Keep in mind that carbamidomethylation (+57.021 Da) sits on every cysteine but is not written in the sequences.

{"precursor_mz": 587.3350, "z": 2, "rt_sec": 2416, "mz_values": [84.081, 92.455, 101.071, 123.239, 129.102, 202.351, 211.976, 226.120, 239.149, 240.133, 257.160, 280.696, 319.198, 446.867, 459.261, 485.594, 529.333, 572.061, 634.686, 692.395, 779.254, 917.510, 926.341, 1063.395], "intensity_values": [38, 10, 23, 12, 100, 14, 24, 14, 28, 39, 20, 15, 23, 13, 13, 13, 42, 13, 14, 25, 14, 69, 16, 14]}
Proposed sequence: KQPQYPLTAK (prob. 0.90)
PTMs: none
Calculated monoisotopic mass: 1172.6554 Da
Share of listed intensity explained: 72%
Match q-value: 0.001
Order not shown by the fragments: K1-Q2, P3-Q4, P6-L7, T8-K10
Explained peaks: 319.198 = y3, 529.333 = y5, 692.395 = y6, 917.510 = y8, 459.261 = y8++, 257.160 = b2, 129.102 = y1-H2O, 239.149 = b2-H2O, 240.133 = b2-NH3, 226.120 = int QP, 84.081 = imm(K-NH3), 101.071 = imm(Q)

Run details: Organisms in this study: Leishmania tarentolae and Trypanosoma cruzi cruzi. Cleavage enzyme: trypsin. Acquisition was done on Q Exactive.